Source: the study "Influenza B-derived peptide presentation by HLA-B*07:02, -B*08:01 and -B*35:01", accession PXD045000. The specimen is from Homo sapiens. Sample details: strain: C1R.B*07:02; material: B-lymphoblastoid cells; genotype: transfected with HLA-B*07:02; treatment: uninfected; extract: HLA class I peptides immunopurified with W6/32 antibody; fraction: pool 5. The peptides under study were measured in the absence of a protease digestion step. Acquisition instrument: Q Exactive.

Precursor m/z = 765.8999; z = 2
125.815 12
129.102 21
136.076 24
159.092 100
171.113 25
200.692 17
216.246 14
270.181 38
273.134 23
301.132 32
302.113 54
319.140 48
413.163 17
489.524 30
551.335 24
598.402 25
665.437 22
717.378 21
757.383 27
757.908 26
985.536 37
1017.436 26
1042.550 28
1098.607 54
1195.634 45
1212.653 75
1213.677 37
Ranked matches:
- VAVVKTSDANINWN - high, 90%
Modified residues: none
Formula: C67H107N19O22
Theoretical neutral mass: 1529.7838 Da
Error: +0.9 ppm
Share of listed intensity explained: 65%
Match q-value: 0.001
Protein: Serotransferrin (TF, Q29443)
Location: 452-465
Protein's organism: Bos taurus
Order not shown by the fragments: V1-A2, V4-T6, S7-N10, W13-N14
Peak annotations:
159.092,imm. W
1212.653,b(12)+
302.113,y(2)-NH3+
1098.607,b(11)+
319.140,y(2)+
1195.634,b(12)-NH3+
270.181,b(3)+
985.536,b(10)+
301.132,y(2)-H2O+
757.383,precursor-NH3++
1017.436,y(9)-NH3+
171.113,b(2)+
598.402,b(6)+